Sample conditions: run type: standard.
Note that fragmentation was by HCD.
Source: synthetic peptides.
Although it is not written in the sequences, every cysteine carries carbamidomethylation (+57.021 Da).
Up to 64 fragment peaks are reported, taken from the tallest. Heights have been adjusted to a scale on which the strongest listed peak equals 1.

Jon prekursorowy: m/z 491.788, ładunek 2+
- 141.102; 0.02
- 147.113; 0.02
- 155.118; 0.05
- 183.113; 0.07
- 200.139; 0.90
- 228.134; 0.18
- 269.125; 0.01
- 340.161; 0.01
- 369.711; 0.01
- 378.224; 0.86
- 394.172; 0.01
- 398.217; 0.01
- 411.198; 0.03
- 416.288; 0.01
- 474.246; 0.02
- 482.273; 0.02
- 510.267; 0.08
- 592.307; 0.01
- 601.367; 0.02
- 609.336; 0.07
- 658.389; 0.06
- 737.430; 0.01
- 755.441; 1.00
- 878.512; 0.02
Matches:
1) NIPGNAAVVK - confident, 99%
Modified residues: none
Share of listed intensity explained: 91%
Precursor neutral mass: 981.561 Da
Order taken from the database: N1-I2, N5-A6, A7-V9
Fragment matches: 147.113 [y1+], 200.139 [a2+], 228.134 [b2+], 269.125 [internal PGN], 340.161 [internal PGNA], 369.711 [y8-NH3++], 378.224 [y8++], 411.198 [internal PGNAA], 416.288 [y4+], 510.267 [internal PGNAAV], 601.367 [y6+], 658.389 [y7+], 755.441 [y8+]